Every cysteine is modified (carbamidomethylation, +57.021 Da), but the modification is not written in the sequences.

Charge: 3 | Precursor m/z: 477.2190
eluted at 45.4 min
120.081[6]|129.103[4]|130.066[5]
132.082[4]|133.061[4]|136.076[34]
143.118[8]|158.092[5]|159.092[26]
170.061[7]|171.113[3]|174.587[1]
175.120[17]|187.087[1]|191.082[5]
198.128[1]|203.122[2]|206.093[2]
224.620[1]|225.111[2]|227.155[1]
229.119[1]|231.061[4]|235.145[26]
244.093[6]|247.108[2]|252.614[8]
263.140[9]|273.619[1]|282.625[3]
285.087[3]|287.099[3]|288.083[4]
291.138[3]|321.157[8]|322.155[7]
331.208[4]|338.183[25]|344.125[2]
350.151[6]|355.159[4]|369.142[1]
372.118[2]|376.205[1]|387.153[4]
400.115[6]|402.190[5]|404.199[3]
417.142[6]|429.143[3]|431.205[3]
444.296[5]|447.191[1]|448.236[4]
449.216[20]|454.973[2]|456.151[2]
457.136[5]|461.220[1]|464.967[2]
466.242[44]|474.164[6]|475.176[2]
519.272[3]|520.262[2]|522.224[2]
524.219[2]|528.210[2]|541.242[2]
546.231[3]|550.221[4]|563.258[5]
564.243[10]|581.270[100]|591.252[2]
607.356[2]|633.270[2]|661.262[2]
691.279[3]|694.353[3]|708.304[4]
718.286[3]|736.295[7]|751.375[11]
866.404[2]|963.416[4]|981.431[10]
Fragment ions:
ion	m/z
y1+	175.12
y2+	338.18
y3+	466.24
y4+	581.27
y4++	291.14
y5+	694.35
y6+	751.38
y7+	866.40
y8+	981.43
b2+	263.14
b3+	449.22
b4+	564.24
b6+	736.30
y1-NH3+	158.09
y2-NH3+	321.16
y3-NH3++	225.11
y4-H2O+	563.26
y4-NH3++	282.63
y8-H2O+	963.42
b3-H2O+	431.21
b4-H2O+	546.23
b5-H2O+	661.26
b6-H2O+	718.29
a2+	235.15
a6+	708.30
int GL-CO	143.12
int GL	171.11
int LD	229.12
int N[Deamidated]D	231.06
int DQ	244.09
int N[Deamidated]DG	288.08
int YW-CO	322.16
int YW	350.15
int WN[Deamidated]D	417.14
int WN[Deamidated]DG	474.16
immonium Y	136.08
immonium W	159.09
First choice: VYWN[Deamidated]DGLDQYR
Assignment confidence: very strong, 99%
Other possibilities: none
Mods: deamidation on N4 | Theoretical neutral mass: 1428.6310 Da | Explained intensity: 75% | Protein match: Bifunctional 3'-phosphoadenosine 5'-phosphosulfate synthase 1 (PAPSS1, O43252) | Position in protein: 387-397 | Measured neutral mass: 1428.635 Da | Order taken from the database: V1-Y2

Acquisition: The sample comes from Homo sapiens. enzyme=trypsin. MS2 fragmentation method: HCD.